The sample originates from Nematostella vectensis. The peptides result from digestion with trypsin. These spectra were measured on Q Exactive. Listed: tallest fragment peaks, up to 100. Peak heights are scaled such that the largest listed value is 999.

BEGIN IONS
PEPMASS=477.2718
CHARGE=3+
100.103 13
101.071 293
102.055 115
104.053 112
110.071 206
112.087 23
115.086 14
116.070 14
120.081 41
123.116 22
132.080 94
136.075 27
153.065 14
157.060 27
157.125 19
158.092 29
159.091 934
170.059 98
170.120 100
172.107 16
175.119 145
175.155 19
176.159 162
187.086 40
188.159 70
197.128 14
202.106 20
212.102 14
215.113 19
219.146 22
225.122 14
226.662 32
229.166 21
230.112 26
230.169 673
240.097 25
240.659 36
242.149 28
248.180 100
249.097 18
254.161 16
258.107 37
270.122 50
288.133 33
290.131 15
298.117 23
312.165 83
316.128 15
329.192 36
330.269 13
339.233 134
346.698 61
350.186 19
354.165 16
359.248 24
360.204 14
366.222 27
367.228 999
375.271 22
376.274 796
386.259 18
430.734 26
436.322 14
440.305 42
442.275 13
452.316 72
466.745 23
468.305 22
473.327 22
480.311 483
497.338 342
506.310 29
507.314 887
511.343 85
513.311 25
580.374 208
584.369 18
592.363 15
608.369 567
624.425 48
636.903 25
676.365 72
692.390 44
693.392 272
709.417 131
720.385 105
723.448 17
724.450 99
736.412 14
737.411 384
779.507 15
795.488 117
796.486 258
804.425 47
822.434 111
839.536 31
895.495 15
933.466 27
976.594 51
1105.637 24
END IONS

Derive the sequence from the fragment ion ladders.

The precursor has m/z 477.2718 and charge 3+, which gives a neutral mass of 1428.794 Da.

Starting from water plus a proton (19.018), the y series reads from the C-terminus:
y1 376.274: +357.256 = K(+229.16)
y2 507.314: +131.040 = M
y3 693.392: +186.078 = W
y4 822.434: +129.042 = E
Going from the last y ion to the whole peptide (MH+): 607.37 = an open gap

Beginning at a proton (1.007), read the b ions from the N-terminus:
b1 367.228: +366.221 = H with the terminal +229.16
b2 480.311: +113.083 = L/I
b3 608.369: +128.058 = Q
b4 737.411: +129.042 = E
From the final b ion to the whole peptide (MH+ minus water): 674.38 = an open gap

So the match is [TMT6plex]-HLQEWMK[TMT6plex], and its mass works out to 1428.795 Da. The steps do not tell L from I, so the letters chosen there are not shown by the ladders.

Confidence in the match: 0.99
Identified fragments: 101.071 immonium Q, 102.055 immonium E, 104.053 immonium M, 110.071 immonium H, 159.091 immonium W, 230.112 internal QE-CO, 230.169 cleaved tag, 240.097 internal QE-H2O, 240.659 b2^2+, 242.149 internal LQ, 254.161 y2^2+, 258.107 internal QE, 288.133 internal EW-CO, 298.117 internal EW-H2O, 316.128 internal EW, 339.233 a1, 359.248 y1-NH3, 360.204 b4-H2O^2+, 367.228 b1, 376.274 y1, 452.316 a2, 466.745 y5-H2O^2+, 480.311 b2, 507.314 y2, 580.374 a3, 608.369 b3, 676.365 y3-NH3, 693.392 y3, 709.417 a4, 720.385 b4-NH3, 737.411 b4, 804.425 y4-H2O, 822.434 y4, 933.466 y5-NH3